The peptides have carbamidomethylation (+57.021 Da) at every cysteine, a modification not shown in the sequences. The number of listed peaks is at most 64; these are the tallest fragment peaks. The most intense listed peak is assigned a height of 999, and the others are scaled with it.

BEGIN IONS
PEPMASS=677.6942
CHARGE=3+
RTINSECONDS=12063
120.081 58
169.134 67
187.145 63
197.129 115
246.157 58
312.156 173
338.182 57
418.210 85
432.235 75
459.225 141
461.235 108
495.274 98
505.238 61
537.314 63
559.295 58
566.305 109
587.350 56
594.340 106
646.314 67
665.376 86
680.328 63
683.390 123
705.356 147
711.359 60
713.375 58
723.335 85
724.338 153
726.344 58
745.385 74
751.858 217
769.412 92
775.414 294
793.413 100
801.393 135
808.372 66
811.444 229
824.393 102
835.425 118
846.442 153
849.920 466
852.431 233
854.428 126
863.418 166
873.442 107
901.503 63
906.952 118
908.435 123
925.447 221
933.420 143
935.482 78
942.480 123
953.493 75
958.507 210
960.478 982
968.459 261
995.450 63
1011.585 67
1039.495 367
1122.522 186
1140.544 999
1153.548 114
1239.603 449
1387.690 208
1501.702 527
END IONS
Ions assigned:
246.157 → y2 +AR
418.210 → y4 +GD
505.238 → y5 +S
705.356 → y7 +SL
863.418 → y9 +SA
960.478 → y10 +P
683.390 → b6
811.444 → b7 +Q
958.507 → b8 +F
942.480 → y10-H2O
566.305 → b5-H2O
665.376 → b6-H2O
120.081 → imm F
Peptide call: LFHSVVQFLPSASLSGDAR
Probability correct: 99%
Other possibilities: n/a
Monoisotopic mass: 2030.0585 Da
Precursor mass error: +1.1 ppm
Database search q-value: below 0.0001
From protein: Nucleolar 12, 25 kDa protein (BN1205_037865, A0A125YYC7)
Position in protein: 178-196
Organism: Toxoplasma gondii
Neutral mass: 2030.061 Da
Residues whose order the peaks leave open: L1-V6, S11-A12, S13-L14, G16-D17, A18-R19

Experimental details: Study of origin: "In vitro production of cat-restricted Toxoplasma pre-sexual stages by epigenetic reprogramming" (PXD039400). Organisms in this study: Homo sapiens and Toxoplasma gondii RH. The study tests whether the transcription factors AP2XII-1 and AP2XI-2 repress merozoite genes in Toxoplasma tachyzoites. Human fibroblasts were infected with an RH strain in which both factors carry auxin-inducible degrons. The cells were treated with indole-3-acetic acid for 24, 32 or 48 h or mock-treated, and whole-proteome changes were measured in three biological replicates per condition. Conditions of this sample: strain: RH AP2XII-1 mAID / AP2XI-2 mAID; material: infected human foreskin fibroblast cells; genotype: AP2XII-1 and AP2XI-2 conditional double knockdown (auxin-inducible degron); treatment: indole-3-acetic acid (AP2 depletion); time: 48 h; medium: DMEM with 10% fetal bovine serum. The digestion used trypsin. Spectra from Q Exactive HF.